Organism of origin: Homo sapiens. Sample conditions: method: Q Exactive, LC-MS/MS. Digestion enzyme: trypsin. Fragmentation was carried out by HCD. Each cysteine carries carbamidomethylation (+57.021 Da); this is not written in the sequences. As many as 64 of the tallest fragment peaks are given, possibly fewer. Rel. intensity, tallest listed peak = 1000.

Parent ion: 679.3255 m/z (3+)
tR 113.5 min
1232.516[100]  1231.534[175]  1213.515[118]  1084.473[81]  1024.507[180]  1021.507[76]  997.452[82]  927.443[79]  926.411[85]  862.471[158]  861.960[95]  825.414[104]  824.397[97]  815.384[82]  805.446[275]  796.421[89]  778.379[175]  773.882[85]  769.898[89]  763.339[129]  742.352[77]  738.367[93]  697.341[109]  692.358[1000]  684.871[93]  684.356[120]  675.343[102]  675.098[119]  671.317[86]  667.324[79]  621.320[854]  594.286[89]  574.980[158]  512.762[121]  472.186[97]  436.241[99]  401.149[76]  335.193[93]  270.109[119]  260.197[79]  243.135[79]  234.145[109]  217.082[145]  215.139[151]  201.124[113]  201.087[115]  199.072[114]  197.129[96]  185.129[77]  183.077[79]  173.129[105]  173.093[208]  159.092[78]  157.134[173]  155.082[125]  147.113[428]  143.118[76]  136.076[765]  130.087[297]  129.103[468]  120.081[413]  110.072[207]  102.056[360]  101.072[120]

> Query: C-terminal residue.
K, lysine.

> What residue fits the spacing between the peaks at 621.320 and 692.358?
The separation is 71.038, consistent with alanine (A) at residue mass 71.037.

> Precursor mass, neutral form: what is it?
From (m/z − 1.00728) × 3 we get 2034.955 Da.

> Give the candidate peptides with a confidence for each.
EASMAKYYASEIAGQTTSK, 99%

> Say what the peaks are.
101.072 is imm Q; 102.056 is a1; 129.103 is y1-H2O; 130.087 is y1-NH3; 136.076 is imm Y; 147.113 is y1; 157.134 is IA-CO internal; 159.092 is y3-H2O++; 173.093 is a2; 183.077 is b2-H2O; 185.129 is IA internal; 199.072 is SE-H2O internal; 201.087 is b2; 215.139 is EI-CO internal; 217.082 is SE internal; 234.145 is y2; 243.135 is EI internal; 270.109 is b3-H2O; 335.193 is y3; 401.149 is b4-H2O; 436.241 is y4; 472.186 is b5-H2O; 621.320 is y6; 692.358 is y7; 763.339 is b7-H2O; 805.446 is y8; 926.411 is b8-H2O; 997.452 is b9-H2O; 1084.473 is b10-H2O; 1213.515 is b11-H2O; 1231.534 is b11

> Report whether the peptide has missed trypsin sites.
1 missed, following K6.

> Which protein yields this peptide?
Short/branched chain specific acyl-CoA dehydrogenase, mitochondrial (ACADSB, P45954), residues 366 to 384.

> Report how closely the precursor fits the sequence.
The error is -1.1 ppm, given a calculated m/z of 679.3262.